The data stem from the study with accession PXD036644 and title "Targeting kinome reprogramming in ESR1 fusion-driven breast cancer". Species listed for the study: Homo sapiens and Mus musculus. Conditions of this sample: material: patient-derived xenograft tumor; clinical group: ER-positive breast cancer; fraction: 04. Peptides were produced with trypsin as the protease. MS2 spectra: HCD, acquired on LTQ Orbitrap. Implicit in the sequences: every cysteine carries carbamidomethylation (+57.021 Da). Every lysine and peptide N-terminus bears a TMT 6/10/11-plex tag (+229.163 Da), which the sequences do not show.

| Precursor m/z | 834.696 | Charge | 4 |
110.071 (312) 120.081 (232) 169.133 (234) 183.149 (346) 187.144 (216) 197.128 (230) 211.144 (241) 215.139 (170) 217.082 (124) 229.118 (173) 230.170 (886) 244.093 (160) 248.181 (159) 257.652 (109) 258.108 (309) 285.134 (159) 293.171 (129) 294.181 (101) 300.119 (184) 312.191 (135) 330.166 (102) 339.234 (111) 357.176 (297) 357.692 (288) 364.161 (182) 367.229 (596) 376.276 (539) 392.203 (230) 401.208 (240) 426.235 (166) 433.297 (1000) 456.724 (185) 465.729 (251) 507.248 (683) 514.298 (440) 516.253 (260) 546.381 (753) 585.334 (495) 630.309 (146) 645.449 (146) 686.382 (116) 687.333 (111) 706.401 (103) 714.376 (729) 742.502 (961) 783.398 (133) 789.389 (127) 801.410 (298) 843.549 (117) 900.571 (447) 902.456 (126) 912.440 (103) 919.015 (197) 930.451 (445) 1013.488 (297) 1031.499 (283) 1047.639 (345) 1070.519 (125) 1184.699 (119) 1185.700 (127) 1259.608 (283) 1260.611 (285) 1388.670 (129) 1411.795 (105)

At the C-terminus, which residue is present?
Lysine (K)

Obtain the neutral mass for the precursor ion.
Multiplying (m/z − 1.00728) by 4 gives a neutral mass of 3334.755 Da.

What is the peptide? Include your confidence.
HFAESETLDQLPLTNPEHFGTPVIGK
Conf.: almost certain

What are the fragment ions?
110.071 imm. H | 120.081 imm. F | 169.133 internal PV-CO | 183.149 internal LP-CO | 187.144 internal TL-CO | 197.128 internal PV | 211.144 internal LP | 215.139 internal TL | 217.082 internal ES | 229.118 internal LD | 230.170 tag ion | 244.093 internal DQ | 257.652 b2²⁺ | 285.134 internal HF | 293.171 b3²⁺ | 294.181 internal PLT-H2O | 312.191 internal PLT | 330.166 internal TLD | 339.234 a1 | 357.176 internal LDQ | 357.692 b4²⁺ | 364.161 internal PEH | 367.229 b1 | 376.276 y1 | 392.203 b5-H2O²⁺ | 401.208 b5²⁺ | 426.235 internal PLTN | 433.297 y2 | 456.724 b6-H2O²⁺ | 465.729 b6²⁺ | 507.248 b7-H2O²⁺ | 514.298 b2 | 516.253 b7²⁺ | 546.381 y3 | 585.334 b3 | 630.309 b9²⁺ | 645.449 y4 | 686.382 a4 | 714.376 b4 | 742.502 y5 | 783.398 b5-H2O | 801.410 b5 | 843.549 y6 | 900.571 y7 | 902.456 a6 | 912.440 b6-H2O | 930.451 b6 | 1013.488 b7-H2O | 1031.499 b7 | 1047.639 y8 | 1184.699 y9 | 1185.700 y9 13C | 1259.608 b9 | 1260.611 b9 13C

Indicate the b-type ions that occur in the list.
b1, b2, b3, b4, b5, b6, b7 and b9.